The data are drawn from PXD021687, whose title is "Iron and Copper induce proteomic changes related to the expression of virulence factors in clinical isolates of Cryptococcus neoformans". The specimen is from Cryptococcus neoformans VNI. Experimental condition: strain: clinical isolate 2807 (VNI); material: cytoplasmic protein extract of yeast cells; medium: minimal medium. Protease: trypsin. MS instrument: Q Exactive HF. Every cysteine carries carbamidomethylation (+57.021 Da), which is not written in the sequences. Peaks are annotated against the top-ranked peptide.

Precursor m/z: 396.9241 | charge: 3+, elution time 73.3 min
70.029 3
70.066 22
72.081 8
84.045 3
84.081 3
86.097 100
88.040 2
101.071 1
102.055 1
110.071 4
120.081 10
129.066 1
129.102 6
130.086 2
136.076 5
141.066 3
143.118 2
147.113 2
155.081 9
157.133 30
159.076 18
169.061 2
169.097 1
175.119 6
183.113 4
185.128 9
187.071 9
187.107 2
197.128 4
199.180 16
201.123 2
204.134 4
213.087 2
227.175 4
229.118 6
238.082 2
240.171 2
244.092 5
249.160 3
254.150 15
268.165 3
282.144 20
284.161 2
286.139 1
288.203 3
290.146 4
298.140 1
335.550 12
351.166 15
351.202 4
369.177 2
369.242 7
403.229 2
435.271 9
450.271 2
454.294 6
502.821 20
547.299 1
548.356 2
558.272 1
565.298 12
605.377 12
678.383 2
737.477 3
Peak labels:
m/z 175.119: y1
m/z 737.477: y6
m/z 369.242: y6^2
m/z 454.294: y8^2
m/z 502.821: y9^2
m/z 335.550: y9^3
m/z 185.128: b2
m/z 157.133: a2
m/z 155.081: int(PG)
m/z 197.128: int(PV)
m/z 268.165: int(LPG)
m/z 70.066: imm P
m/z 72.081: imm V
m/z 86.097: imm L/I
Match: ALPGIPVLRPR (0.30)
Neutral mass: 1187.750 Da